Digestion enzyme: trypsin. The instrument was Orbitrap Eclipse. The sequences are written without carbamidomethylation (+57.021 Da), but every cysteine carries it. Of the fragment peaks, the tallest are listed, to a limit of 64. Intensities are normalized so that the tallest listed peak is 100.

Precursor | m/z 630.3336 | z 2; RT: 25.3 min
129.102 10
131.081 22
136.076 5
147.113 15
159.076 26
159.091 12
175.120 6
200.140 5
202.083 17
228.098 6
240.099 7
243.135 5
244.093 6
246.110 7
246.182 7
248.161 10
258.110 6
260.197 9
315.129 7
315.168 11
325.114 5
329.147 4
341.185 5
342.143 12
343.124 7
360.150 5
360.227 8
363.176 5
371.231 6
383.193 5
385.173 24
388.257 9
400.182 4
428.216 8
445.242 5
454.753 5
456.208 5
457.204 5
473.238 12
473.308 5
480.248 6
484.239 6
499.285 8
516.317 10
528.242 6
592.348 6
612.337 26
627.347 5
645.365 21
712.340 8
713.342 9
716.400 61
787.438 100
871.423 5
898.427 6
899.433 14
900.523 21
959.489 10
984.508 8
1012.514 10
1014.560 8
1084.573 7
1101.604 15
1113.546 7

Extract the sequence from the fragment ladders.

The 2+ precursor ion, m/z 630.3336, has neutral mass 1258.653 Da.

y ions, from the C-terminus, starting at water plus a proton (19.018):
y1 147.113: +128.095 = K
y2 260.197: +113.084 = L/I
y3 388.257: +128.060 = Q
y4 516.317: +128.060 = Q
y5 645.365: +129.048 = E
y6 716.400: +71.035 = A
y7 787.438: +71.038 = A
y8 900.523: +113.085 = L/I
y9 1014.560: +114.037 = N
y10 1101.604: +87.044 = S
Interval from the last y ion to the full peptide (MH+): 158.06 = maybe A + S, or G + T; order not shown

Reading the b ions from the N-terminus, with a proton (1.007) as the start:
b2 159.076: +158.069 = maybe A + S, or G + T; order not shown
b3 246.110: +87.034 = S
b4 360.150: +114.040 = N
b5 473.238: +113.088 = L/I
b 1113.546: +640.308 = an unassigned stretch
Between the last b ion and the whole peptide (MH+ - H2O): 128.10 = K

These steps get as far as <158.069>SNLAAEQQLK, leaving the gaps open. L stands for leucine or isoleucine, which have the same mass.

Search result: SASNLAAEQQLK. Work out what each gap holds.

- SA: calculated 158.069, observed 158.069
Calculated mass 1258.652 Da; observed 1258.653 Da.

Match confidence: near certain, 99%
Interpreted peaks: 129.10 is y1-H2O, 131.08 is a2, 147.11 is y1, 159.08 is b2, 202.08 is int. SN, 228.10 is b3-H2O, 240.10 is int. EQ-H2O, 246.11 is b3, 258.11 is int. EQ, 260.20 is y2, 315.17 is int. SNL, 329.15 is int. AEQ, 342.14 is b4-H2O, 343.12 is b4-NH3, 360.15 is b4, 371.23 is y3-NH3, 388.26 is y3, 400.18 is int. AAEQ, 445.24 is a5, 456.21 is b5-NH3, 457.20 is int. AEQQ, 473.24 is b5, 499.29 is y4-NH3, 516.32 is y4, 627.35 is y5-H2O, 645.37 is y5, 716.40 is y6, 787.44 is y7, 900.52 is y8, 1014.56 is y9, 1084.57 is y10-NH3, 1101.60 is y10, 1113.55 is b11